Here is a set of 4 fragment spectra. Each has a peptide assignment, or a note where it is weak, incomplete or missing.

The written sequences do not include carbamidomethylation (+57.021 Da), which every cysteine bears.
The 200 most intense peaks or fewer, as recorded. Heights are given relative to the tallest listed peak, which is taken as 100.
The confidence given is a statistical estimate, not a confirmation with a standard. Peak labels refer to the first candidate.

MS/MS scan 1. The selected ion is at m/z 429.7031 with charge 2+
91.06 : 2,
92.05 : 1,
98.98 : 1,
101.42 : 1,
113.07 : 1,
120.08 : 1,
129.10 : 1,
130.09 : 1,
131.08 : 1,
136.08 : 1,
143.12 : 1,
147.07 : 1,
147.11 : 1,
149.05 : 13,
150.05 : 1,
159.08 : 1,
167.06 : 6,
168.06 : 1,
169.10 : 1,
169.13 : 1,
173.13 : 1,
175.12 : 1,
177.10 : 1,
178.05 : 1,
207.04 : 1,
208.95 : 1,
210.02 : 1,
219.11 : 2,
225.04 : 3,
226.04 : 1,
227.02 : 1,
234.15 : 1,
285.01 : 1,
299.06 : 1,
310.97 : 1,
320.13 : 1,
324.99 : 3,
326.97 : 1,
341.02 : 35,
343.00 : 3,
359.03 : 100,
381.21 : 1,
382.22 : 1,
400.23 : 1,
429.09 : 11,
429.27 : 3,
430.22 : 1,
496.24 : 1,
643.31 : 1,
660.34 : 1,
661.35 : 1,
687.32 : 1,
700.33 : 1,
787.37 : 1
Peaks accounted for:
mz,ion
147.11,y_1 +K
234.15,y_2 +S
381.21,y_3 +F
496.24,y_4 +D
643.31,y_5 +F
700.33,y_6 +G
787.37,y_7 +S
159.08,b_2 +AS
129.10,y_1-H2O
130.09,y_1-NH3
131.08,a_2
120.08,F immonium
Possible identities:
* ASGFDFSK (medium)

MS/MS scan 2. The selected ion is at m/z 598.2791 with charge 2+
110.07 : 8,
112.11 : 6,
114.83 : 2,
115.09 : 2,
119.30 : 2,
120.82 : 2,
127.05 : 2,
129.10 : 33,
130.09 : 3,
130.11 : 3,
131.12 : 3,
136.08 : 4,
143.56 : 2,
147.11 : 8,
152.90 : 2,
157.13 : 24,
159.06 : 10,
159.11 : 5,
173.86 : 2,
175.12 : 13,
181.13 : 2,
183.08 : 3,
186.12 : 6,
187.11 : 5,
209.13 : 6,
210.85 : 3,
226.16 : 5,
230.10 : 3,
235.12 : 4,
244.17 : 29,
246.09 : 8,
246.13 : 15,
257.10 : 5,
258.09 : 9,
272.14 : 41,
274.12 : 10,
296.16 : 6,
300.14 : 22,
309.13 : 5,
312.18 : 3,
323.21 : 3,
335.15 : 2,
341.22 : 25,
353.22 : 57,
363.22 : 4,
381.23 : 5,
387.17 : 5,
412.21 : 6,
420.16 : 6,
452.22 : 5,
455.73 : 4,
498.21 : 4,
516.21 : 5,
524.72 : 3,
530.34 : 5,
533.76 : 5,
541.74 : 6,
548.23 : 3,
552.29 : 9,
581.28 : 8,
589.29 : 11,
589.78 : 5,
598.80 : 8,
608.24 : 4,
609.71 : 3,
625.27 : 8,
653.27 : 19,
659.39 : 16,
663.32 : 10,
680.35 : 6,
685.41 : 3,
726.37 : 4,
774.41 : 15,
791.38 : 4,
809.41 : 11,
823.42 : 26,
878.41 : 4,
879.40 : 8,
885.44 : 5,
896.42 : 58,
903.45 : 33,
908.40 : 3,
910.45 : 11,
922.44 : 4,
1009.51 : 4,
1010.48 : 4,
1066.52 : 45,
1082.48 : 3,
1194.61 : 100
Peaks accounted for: no ion series assigned
Possible identities: unknown

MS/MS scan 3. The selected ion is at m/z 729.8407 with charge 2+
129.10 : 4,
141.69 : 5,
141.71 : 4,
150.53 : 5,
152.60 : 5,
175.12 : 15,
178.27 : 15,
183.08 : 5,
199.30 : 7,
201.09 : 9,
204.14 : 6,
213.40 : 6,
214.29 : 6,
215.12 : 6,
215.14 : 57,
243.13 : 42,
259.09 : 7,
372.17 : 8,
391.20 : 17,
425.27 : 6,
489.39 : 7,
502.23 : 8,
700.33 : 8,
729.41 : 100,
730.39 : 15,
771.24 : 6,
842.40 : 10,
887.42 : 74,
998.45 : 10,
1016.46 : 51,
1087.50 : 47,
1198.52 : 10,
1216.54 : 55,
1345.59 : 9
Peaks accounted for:
mz,ion
175.12,y_1 +R
391.20,y_3 +SE
502.23,y_4 +E[-18.0106]
887.42,y_8
1016.46,y_9 +E
1087.50,y_10 +A
1216.54,y_11 +E
1345.59,y_12 +E
243.13,b_2 +LE
372.17,b_3 +E
998.45,y_9-H2O
1198.52,y_11-H2O
215.14,a_2
183.08,int. EA-H2O
201.09,int. EA
259.09,int. EE
Possible identities:
* LEEAEKAADE[-18.0106]SER (medium)
* LEEAEKAAD[-18.0106]ESER (very low)
The fragments leave the site open.

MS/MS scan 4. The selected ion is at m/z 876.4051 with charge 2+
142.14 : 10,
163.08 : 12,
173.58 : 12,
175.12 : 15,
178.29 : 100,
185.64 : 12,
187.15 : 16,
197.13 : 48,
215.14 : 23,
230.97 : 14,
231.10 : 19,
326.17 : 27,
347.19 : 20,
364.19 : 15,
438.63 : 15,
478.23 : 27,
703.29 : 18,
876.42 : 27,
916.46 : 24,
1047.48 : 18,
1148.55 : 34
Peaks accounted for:
mz,ion
347.19,y_3 +AEK
478.23,y_4 +M
916.46,y_8
1047.48,y_9 +M
1148.55,y_10 +T
215.14,b_2 +LT
197.13,b_2-H2O
326.17,b_3-H2O
187.15,a_2
231.10,int. TE
Possible identities:
* LTEMETMQS[-18.0106]QLMAEK (very low)
* LTEMET[-18.0106]MQSQLMAEK (very low)
The fragments leave the site open.

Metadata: Species listed for the study: Homo sapiens and Mus musculus. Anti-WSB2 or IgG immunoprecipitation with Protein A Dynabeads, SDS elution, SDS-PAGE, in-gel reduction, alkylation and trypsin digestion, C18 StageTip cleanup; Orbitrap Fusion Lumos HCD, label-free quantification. Proteolysis: trypsin. MS used: Orbitrap Fusion Lumos. Processing: isotope clusters collapsed and converted to charge 1; other peaks left as measured.